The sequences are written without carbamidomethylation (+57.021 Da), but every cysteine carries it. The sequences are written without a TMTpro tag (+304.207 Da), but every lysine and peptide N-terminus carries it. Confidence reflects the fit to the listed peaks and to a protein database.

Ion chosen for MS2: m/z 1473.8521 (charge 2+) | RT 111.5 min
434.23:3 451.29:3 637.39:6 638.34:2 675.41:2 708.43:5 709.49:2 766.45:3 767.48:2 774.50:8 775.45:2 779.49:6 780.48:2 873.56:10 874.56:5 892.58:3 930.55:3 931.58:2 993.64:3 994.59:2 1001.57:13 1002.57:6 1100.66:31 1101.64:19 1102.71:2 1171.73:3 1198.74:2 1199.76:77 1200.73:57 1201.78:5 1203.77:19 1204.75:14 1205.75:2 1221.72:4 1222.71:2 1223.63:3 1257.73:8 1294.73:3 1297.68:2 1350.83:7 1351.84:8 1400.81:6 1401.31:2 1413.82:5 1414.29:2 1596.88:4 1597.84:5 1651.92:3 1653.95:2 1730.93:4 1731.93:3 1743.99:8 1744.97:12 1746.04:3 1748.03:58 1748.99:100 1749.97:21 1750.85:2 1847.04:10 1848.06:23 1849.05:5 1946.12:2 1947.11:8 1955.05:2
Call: EPSGVVGAVVPWNFPLTLAAWK (confidence 90%)
Cleavages seen: 15 of 21
Protein match: Aldehyde dehydrogenase (KY5_2591, A0A291Q7D2)
Position in protein: 163-184
Species: Streptomyces formicae
Precursor neutral mass: 2945.690 Da
Order taken from the database: E1-G4, P11-N13, P15-L16
Annotation:
mz,ion
451.29,y1
637.39,y2
708.43,y3
779.49,y4
892.58,y5
993.64,y6
1203.77,y8
1350.83,y9
1748.03,y12
1847.04,y13
1946.12,y14
675.41,b4
774.50,b5
873.56,b6
930.55,b7
1001.57,b8
1100.66,b9
1199.76,b10
1596.88,b13
1743.99,b14
1730.93,y12-NH3
1171.73,a10
638.34,y2 13C
709.49,y3 13C
775.45,b5 13C
780.48,y4 13C
931.58,b7 13C
994.59,y6 13C
1002.57,b8 13C
1101.64,b9 13C
1200.73,b10 13C
1204.75,y8 13C
1597.84,b13 13C
1731.93,y12-NH3 13C

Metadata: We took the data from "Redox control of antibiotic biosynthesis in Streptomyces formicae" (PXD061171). The sample analysed here came from Streptomyces formicae. Experimental condition: material: whole-cell biomass; medium: SFM agar; time: 5 days growth. The proteins underwent trypsin digestion. The peptide ions were fragmented by CID; the mass spectrometer was Orbitrap Eclipse. Fragments were measured at unit resolution, so match them within 0.5 m/z.